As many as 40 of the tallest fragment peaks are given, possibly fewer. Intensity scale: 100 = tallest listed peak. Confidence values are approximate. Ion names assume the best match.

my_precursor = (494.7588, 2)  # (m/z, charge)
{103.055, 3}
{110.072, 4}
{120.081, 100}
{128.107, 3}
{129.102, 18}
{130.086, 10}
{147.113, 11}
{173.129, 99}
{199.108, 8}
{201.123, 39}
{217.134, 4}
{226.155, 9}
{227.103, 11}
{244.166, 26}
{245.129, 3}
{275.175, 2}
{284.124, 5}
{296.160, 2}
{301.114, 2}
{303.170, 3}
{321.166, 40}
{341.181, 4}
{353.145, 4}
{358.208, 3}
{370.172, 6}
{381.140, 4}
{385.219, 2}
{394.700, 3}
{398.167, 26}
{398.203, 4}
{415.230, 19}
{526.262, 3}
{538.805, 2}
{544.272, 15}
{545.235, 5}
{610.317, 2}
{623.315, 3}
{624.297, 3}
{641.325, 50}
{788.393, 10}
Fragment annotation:
147.113 → y1+
244.166 → y2+
358.208 → y3+
415.230 → y4+
544.272 → y5+
641.325 → y6+
321.166 → y6++
788.393 → y7+
394.700 → y7++
201.123 → b2+
129.102 → y1-H2O+
130.086 → y1-NH3+
226.155 → y2-H2O+
341.181 → y3-NH3+
398.203 → y4-NH3+
526.262 → y5-H2O+
623.315 → y6-H2O+
624.297 → y6-NH3+
173.129 → a2+
199.108 → internal-PE-CO
217.134 → internal-FP-CO
227.103 → internal-PE
245.129 → internal-FP
284.124 → internal-PEG
301.114 → internal-EGN
398.167 → internal-PEGN
120.081 → imm(F)
First choice: SLFPEGNPK (secure, 99%)
Modified residues: none; Chemical formula: C45H69N11O14; Theoretical neutral mass: 987.5025 Da; Cleavages seen: 7 of 8; Source protein: Unconventional myosin-Ia (Myo1a, O88329); Taxon: Mus musculus

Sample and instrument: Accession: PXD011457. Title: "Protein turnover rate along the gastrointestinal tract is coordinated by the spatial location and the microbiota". Material from Mus musculus was analysed. Sample details: fraction: SAX fraction pH 11. The peptides result from digestion with trypsin. MS2 fragmentation method: HCD.